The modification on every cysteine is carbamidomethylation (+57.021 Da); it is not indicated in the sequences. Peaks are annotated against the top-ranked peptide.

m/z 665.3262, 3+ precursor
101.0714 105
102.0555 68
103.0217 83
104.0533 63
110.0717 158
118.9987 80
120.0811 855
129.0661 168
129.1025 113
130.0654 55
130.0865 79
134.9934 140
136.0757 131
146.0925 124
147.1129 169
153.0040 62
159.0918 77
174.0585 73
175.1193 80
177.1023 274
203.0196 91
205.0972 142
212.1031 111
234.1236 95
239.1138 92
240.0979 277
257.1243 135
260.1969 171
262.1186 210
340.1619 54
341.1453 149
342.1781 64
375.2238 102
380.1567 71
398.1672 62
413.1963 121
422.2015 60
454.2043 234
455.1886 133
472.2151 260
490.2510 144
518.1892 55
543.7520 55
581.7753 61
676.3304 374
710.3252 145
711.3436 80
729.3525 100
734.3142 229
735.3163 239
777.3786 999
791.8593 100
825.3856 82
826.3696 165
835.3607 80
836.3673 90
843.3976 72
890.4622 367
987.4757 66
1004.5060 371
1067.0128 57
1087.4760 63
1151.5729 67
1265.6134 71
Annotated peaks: 102.0555 -> a1, 120.0811 -> imm F, 129.1025 -> y1-H2O, 130.0865 -> y1-NH3, 147.1129 -> y1, 159.0918 -> imm W, 234.1236 -> internal NF-CO, 260.1969 -> y2, 262.1186 -> internal NF, 375.2238 -> y3, 490.2510 -> y4, 518.1892 -> internal TWDD, 676.3304 -> y5, 777.3786 -> y6, 890.4622 -> y7, 987.4757 -> y8-NH3, 1004.5060 -> y8, 1151.5729 -> y9, 1265.6134 -> y10
Proposed peptide: [+42.0106]-SWRKENFNITWDDLK (probable, 90%)
Molecular formula: C91H132N24O27
Theoretical neutral mass: 1992.9694 Da
Error: -6.3 ppm
From protein: Probable ATP-dependent RNA helicase DDX43 (DDX43, Q9NXZ2)
Observed mass: 1992.957 Da
Residues whose order the peaks leave open: S1-E5

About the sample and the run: Biological source: Homo sapiens. The sample: strain: U2OS; material: cells; method: Q Exactive HF. Fragmentation mode: HCD.